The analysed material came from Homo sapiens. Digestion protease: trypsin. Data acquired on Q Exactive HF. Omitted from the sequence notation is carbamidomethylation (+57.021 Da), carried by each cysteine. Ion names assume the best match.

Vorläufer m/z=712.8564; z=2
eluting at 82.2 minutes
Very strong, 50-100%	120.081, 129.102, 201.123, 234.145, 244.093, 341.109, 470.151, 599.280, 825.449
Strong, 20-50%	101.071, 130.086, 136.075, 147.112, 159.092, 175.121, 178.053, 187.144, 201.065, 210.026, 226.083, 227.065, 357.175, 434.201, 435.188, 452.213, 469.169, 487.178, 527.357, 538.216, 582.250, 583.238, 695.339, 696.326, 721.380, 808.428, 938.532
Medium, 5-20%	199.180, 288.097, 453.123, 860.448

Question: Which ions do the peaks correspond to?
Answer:
mz,ion
147.112,y1
234.145,y2
452.213,y3
599.280,y4
825.449,y6
938.532,y7
244.093,b2
487.178,b4
129.102,y1-H2O
130.086,y1-NH3
434.201,y3-H2O
435.188,y3-NH3
226.083,b2-H2O
227.065,b2-NH3
341.109,b3-NH3
469.169,b4-H2O
470.151,b4-NH3
582.250,b5-H2O
583.238,b5-NH3
695.339,b6-H2O
696.326,b6-NH3
101.071,a1
357.175,internal NEI
120.081,immonium F
159.092,immonium W

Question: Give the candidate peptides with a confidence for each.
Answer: QDNEILIFW[Dioxidation]SK (90%)

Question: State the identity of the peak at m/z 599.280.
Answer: mz=599.280; ion=y4; description=the last 4 residues (FWSK), charge 1+

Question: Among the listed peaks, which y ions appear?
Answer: y1, y2, y3, y4, y6 and y7.

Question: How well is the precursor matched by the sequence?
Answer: Against the calculated m/z of 712.8564, the error is -0.1 ppm.

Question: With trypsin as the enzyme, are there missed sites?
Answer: There are none.